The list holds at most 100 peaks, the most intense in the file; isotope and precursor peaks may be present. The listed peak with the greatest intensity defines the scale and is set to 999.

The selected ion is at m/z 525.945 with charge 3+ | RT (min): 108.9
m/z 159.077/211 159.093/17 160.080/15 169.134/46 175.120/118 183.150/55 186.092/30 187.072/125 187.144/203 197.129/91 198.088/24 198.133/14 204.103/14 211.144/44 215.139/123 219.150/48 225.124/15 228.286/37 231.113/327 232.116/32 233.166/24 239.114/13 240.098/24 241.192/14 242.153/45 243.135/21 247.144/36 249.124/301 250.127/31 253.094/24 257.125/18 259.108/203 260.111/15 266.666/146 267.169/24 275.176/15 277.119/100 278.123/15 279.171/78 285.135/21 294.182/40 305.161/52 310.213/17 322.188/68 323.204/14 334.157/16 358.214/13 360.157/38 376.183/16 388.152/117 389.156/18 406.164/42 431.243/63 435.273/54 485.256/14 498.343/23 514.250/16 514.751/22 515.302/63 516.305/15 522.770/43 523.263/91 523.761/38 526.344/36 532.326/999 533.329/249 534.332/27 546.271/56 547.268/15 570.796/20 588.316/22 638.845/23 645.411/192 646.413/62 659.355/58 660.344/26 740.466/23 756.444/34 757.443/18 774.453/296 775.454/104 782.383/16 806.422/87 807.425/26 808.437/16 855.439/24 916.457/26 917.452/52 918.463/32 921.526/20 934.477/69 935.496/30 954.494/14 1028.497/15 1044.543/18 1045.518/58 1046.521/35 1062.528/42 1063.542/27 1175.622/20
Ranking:
  GEITLQQFLDHFK 0.99
Molecular formula: C73H110N18O21 | Explained intensity: 19% | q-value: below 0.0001 | Protein's organism: Bombyx mori | Measured neutral mass: 1574.813 Da | Stretches of unproven order: G1-E2, F12-K13
Explained peaks: 294.18 = y2 | 431.24 = y3 | 546.27 = y4 | 659.36 = y5 | 806.42 = y6 | 934.48 = y7 | 1062.53 = y8 | 1175.62 = y9 | 588.32 = y9^2 | 638.85 = y10^2 | 187.07 = b2 | 916.46 = y7-18 | 917.45 = y7-17 | 1044.54 = y8-18 | 1045.52 = y8-17 | 522.77 = y8-18^2 | 523.26 = y8-17^2 | 159.08 = a2 | 160.08 = a2 M+1 | 523.76 = y8-17^2 M+1 | 807.43 = y6 M+1 | 918.46 = y7-17 M+1 | 1046.52 = y8-17 M+1
Another precursor seems to contribute: EFELPIFR, charge 2, m/z 525.78; its peaks: 175.12 = y1 | 277.12 = b2 | 322.19 = y2 | 406.16 = b3 | 435.27 = y3 | 532.33 = y4 | 645.41 = y5 | 774.45 = y6 | 921.53 = y7

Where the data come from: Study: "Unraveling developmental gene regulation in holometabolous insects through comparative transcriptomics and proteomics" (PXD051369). Taxonomy: Bombyx mori. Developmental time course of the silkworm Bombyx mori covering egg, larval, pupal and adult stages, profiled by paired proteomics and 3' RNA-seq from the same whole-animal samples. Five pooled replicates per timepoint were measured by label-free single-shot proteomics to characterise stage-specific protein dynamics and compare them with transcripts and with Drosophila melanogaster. Experimental condition: material: whole animal; time: pupa, day 3 post-pupation; stage: pupa. The enzyme used for digestion was trypsin. Acquisition details: instrument Orbitrap Exploris 480, fragmentation HCD.